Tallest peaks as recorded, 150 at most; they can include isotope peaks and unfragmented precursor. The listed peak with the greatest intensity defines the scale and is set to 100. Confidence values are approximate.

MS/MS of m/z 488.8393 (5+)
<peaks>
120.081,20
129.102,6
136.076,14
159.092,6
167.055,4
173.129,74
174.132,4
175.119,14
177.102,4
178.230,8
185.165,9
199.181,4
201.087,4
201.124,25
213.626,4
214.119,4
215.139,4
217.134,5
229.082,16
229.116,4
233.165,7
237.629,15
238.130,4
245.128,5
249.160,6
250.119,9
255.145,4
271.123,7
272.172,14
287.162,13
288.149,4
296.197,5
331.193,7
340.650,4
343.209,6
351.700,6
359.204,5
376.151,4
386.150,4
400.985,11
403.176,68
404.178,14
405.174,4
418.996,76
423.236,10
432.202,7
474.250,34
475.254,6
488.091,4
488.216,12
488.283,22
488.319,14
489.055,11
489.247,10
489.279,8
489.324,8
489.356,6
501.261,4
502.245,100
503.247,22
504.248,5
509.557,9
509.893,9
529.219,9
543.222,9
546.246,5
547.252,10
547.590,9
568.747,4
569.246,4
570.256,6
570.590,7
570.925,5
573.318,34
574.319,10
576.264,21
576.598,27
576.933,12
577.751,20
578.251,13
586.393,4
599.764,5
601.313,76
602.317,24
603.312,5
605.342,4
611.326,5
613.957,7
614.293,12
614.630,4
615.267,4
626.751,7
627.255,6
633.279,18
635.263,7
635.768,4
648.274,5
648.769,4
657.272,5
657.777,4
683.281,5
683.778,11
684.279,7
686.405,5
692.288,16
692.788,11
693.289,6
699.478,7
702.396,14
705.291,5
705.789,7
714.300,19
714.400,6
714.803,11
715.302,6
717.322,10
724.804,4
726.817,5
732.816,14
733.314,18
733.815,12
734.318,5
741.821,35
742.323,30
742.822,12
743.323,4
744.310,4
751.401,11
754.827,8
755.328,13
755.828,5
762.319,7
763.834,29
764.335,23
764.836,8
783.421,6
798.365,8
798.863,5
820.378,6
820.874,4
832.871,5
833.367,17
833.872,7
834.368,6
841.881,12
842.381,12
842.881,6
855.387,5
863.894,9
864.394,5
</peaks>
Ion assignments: no ion series assigned
ID: none found
Measured neutral mass: 2439.160 Da

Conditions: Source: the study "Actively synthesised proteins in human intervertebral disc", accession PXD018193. Origin (species): Homo sapiens. The study examines newly synthesised proteins in human intervertebral disc tissue to compare young (scoliosis surgery) and aged degenerated discs. Nucleus pulposus and annulus fibrosus explants were cultured ex vivo with heavy arginine and lysine so that only newly made proteins carry the label. Conditions of this sample: material: nucleus pulposus; clinical group: adolescent idiopathic scoliosis (young, non-degenerated); treatment: ex vivo explant culture with heavy arginine and lysine in hypoxia (1% oxygen); time: 7 days; medium: arginine- and lysine-free alpha-MEM with 10% dialysed FBS, Arg6 and Lys4. Protease: trypsin. For these measurements the instrument was Orbitrap Fusion Lumos and fragmentation was done by HCD.